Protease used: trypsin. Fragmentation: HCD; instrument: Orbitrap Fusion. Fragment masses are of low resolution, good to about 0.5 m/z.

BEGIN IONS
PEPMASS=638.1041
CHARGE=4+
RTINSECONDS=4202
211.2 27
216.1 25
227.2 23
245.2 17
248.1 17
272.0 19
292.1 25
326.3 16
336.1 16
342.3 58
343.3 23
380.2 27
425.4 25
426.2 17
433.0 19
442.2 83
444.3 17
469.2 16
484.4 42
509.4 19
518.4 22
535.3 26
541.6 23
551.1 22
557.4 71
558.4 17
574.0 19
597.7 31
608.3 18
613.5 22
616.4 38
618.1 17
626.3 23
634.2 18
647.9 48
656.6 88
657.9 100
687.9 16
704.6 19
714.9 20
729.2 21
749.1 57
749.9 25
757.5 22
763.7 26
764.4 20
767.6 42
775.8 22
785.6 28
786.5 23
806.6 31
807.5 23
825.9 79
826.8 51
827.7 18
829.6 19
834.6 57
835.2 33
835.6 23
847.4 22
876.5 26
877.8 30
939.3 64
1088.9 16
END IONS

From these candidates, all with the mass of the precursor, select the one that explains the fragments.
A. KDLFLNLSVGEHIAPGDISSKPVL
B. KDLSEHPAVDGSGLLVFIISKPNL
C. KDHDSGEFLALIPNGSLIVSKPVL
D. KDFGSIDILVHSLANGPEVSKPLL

Answer: D
How many b and y ions does each candidate match? 3 for A, 10 for B, 5 for C and 17 for D.

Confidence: 0.99
Ions assigned: 227.2 b2-17 or y2-18; 245.2 y2; 342.3 y3; 535.3 b5; 557.4 y5; 558.4 y5 iso1; 613.5 b11^2+; 647.9 b12-18^2+; 656.6 y6; 704.6 b13-18^2+; 749.1 b14^2+; 785.6 y7; 834.6 b16^2+; 876.5 b8